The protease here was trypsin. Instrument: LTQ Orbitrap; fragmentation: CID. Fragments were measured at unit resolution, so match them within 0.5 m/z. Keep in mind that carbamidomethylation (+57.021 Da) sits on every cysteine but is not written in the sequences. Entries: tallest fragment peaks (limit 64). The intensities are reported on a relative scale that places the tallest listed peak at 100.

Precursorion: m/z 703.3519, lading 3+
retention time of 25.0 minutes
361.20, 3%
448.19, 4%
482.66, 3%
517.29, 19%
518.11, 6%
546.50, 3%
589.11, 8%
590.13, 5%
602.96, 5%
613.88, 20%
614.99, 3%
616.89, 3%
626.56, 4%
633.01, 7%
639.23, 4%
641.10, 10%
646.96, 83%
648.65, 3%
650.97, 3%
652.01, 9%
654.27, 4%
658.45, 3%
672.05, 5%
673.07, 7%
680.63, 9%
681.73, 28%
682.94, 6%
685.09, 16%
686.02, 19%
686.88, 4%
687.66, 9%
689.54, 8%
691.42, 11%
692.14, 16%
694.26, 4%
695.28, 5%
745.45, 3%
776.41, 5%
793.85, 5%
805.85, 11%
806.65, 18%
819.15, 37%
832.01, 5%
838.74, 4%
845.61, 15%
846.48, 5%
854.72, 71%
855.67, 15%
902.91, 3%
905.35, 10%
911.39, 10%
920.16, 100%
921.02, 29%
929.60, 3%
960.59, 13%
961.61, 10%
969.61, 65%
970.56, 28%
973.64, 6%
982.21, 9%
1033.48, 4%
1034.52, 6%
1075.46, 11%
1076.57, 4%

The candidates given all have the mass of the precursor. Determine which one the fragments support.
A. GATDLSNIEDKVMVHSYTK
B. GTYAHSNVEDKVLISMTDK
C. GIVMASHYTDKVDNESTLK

GIVMASHYTDKVDNESTLK, choice C. Number of matched b and y ions: 4 for A, 6 for B and 14 for C.

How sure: 99%
Fragment matches: y_3 361.20; y_4 448.19; y_9^2+ 517.29; y_16^3+ 613.88; y_17^3+ 646.96; b_12^2+ 652.01; y_6 691.42; y_7 806.65; y_14^2+ 819.15; y_15-H2O^2+ 845.61; y_15^2+ 854.72; y_8 905.35; y_16^2+ 920.16; b_9 960.59; y_17^2+ 969.61; y_9 1033.48; b_10 1075.46; b_10 13C 1076.57